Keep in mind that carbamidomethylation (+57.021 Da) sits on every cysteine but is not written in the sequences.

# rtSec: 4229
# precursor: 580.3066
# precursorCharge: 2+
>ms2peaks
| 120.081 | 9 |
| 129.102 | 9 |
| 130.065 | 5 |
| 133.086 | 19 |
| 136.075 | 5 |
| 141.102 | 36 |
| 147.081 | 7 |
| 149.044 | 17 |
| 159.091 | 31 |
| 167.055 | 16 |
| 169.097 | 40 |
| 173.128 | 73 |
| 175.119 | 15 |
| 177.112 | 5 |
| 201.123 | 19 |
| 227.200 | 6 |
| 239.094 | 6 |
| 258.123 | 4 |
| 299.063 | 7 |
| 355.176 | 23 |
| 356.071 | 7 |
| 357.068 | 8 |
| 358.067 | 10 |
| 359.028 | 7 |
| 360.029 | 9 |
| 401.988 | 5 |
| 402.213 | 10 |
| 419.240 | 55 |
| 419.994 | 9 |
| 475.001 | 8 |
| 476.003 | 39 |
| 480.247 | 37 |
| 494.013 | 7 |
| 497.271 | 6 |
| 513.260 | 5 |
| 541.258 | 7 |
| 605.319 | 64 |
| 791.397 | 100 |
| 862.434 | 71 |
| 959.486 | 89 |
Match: SLPAWWPFR, very high, 99%
PTMs: none
Chemical formula: C59H78N14O11
Intensity explained: 75%
Cleavages seen: 6 of 8
Source protein: LD25952p (Acbp7, Q9VQI6)
Protein positions: 284-292
Organism: Drosophila melanogaster
Neutral mass: 1158.599 Da
Explained peaks:
mz,ion
175.119,y1
419.240,y3
605.319,y4
791.397,y5
862.434,y6
959.486,y7
480.247,y7^2
201.123,b2
402.213,y3-17
173.128,a2
141.102,internal PA-28
169.097,internal PA
258.123,internal AW
355.176,internal PAW
541.258,internal PAWW
120.081,imm(F)
159.091,imm(W)

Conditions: The specimen is from Drosophila melanogaster. Recorded for this sample: material: ovary; extract: streptavidin-enriched biotinylated peptides. The digest was prepared with trypsin. Spectra from Orbitrap Eclipse, fragmentation method HCD.